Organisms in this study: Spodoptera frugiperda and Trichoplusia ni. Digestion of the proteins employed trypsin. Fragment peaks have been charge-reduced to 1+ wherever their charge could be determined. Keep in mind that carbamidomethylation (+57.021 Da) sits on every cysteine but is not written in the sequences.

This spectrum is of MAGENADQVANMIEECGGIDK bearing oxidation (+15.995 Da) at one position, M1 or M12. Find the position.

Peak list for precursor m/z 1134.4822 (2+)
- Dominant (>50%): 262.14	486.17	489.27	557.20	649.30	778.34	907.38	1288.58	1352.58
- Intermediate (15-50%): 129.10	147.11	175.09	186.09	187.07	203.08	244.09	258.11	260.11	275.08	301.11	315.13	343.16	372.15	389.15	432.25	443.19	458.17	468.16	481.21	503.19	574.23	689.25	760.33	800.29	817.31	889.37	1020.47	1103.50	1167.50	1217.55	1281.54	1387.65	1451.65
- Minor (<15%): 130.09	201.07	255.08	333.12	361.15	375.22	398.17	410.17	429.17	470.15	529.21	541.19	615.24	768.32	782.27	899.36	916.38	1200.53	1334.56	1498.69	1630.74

The site is M12, and the peptide is written MAGENADQVANM[Oxidation]IEECGGIDK. On the basis of b2 at 203.08, b5 at 503.19 and y12 at 1352.58, the site that fits is M12, not M1.

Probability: 0.99
Fragment assignments:
mz,ion
147.11,y1
262.14,y2
375.22,y3
432.25,y4
489.27,y5
649.30,y6
778.34,y7
907.38,y8
1020.47,y9
1167.50,y10
1281.54,y11
1352.58,y12
1451.65,y13
203.08,b2
260.11,b3
389.15,b4
503.19,b5
574.23,b6
689.25,b7
817.31,b8
916.38,b9
129.10,y1-H2O
130.09,y1-NH3
760.33,y7-H2O
889.37,y8-H2O
1103.50,y10-CH4SO
1217.55,y11-CH4SO
1288.58,y12-CH4SO
1334.56,y12-H2O
1387.65,y13-CH4SO
1630.74,y15-CH4SO
486.17,b5-NH3
557.20,b6-NH3
800.29,b8-NH3
899.36,b9-NH3
175.09,a2
361.15,a4
186.09,internal-NA
187.07,internal-GE
244.09,internal-EN
258.11,internal-AGE
275.08,internal-CGG
301.11,internal-GEN
315.13,internal-ENA
333.12,internal-ANM[Oxidation]
343.16,internal-DQV
372.15,internal-AGEN
429.17,internal-NADQ